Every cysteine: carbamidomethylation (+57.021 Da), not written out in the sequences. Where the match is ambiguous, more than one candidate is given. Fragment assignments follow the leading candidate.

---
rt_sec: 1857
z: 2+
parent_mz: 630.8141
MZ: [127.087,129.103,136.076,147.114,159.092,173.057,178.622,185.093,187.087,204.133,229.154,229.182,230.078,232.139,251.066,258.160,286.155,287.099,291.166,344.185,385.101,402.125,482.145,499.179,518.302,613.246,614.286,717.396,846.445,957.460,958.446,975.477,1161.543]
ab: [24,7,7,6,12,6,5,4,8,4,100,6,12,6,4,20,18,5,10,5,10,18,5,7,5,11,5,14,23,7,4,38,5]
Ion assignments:
147.114 → y1+ +K
204.133 → y2+ +G
291.166 → y3+ +S
518.302 → y5+ +QV
717.396 → y7+ +AQ
846.445 → y8+ +E
975.477 → y9+ +E
1161.543 → y10+ +W
286.155 → b2+ +VW
129.103 → y1-H2O+
957.460 → y9-H2O+
958.446 → y9-NH3+
258.160 → a2+
159.092 → imm W
Leading candidate: VWEEAQQVSGK, almost certain
Formula: C55H85N15O19 | Calculated mass: 1259.6146 Da | Bonds covered: 8 of 10 | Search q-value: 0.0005 | Taxon: Aspergillus oryzae | Measured neutral mass: 1259.614 Da | Termini: one end was not made by the enzyme

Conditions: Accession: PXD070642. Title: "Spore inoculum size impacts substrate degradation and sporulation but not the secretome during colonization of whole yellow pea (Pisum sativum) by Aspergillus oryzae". Organisms in this study: Lathyrus oleraceus and Aspergillus oryzae RIB40. Sample conditions: material: aqueous extract of colonized pea; time: 7 days; medium: whole yellow pea (solid-state fermentation). Enzyme: trypsin. Instrument | Orbitrap Exploris 480.